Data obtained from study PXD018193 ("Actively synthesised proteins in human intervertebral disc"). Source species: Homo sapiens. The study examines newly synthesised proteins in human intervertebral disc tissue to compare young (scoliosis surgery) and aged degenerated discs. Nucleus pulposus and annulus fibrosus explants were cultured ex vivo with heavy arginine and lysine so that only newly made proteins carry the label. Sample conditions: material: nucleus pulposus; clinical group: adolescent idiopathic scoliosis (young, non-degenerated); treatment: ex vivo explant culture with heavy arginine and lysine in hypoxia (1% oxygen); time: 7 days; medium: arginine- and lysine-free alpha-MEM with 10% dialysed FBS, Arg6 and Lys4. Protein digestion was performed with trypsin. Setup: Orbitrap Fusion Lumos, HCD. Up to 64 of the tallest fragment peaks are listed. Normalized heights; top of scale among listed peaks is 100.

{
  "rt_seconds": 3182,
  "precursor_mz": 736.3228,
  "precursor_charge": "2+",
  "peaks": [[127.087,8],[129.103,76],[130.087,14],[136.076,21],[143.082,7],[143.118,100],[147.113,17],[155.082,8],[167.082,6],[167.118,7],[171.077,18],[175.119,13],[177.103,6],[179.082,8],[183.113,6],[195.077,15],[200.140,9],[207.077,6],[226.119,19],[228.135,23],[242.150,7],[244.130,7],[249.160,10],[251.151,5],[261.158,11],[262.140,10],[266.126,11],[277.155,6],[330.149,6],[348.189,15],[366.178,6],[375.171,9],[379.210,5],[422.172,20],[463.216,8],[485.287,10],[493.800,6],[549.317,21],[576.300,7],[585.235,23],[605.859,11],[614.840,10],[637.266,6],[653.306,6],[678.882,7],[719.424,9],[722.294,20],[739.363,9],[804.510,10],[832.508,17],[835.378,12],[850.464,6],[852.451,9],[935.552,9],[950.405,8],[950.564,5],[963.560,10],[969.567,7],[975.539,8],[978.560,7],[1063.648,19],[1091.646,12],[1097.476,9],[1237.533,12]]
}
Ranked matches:
  (cam)-LGM(ox)FDLHYC(cam)DK, probability 75%
Measured neutral mass: 1470.631 Da
Labelled peaks: a1 (143.118) | y1-H2O (129.103) | b2 (228.135) | y4 (585.235) | immonium Y (136.076) | y5 (722.294) | y3 (422.172) | y1 (147.113) | y1-NH3 (130.087) | y6 (835.378) | y10-CH4SO (1237.533) | y2 (262.140) | b3 (375.171) | y8 (1097.476) | a2 (200.140) | y7 (950.405) | y2-H2O (244.130) | int(DLH) (366.178) | b5 (637.266)